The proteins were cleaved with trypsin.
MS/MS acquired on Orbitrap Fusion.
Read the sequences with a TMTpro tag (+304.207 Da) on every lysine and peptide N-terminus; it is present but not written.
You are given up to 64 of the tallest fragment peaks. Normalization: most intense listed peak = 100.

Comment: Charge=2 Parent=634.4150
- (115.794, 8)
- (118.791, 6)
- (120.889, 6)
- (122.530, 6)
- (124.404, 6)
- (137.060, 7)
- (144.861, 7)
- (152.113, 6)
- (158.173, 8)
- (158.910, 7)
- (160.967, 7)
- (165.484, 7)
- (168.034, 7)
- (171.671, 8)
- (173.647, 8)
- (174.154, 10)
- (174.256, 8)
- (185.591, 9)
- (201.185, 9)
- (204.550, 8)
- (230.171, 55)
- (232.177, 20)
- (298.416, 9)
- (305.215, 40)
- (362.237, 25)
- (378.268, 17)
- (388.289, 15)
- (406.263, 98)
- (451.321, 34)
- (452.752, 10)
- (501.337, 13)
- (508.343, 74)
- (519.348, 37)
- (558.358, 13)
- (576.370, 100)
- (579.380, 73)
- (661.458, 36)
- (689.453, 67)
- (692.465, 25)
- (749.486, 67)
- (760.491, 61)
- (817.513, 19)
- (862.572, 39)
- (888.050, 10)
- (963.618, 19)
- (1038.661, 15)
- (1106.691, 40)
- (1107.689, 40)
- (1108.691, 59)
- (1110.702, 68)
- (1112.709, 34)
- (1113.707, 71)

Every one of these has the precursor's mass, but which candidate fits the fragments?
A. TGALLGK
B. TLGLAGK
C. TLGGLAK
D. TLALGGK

(B)

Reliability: firm
Annotated peaks: intact tag = 305.215; a1 = 378.268; b1 = 406.263; y1 = 451.321; b2-H2O = 501.337; y2 = 508.343; b2 = 519.348; b3-H2O = 558.358; b3 = 576.370; y3 = 579.380; a4 = 661.458; b4 = 689.453; y4 = 692.465; y5 = 749.486; b5 = 760.491; b6 = 817.513; y6 = 862.572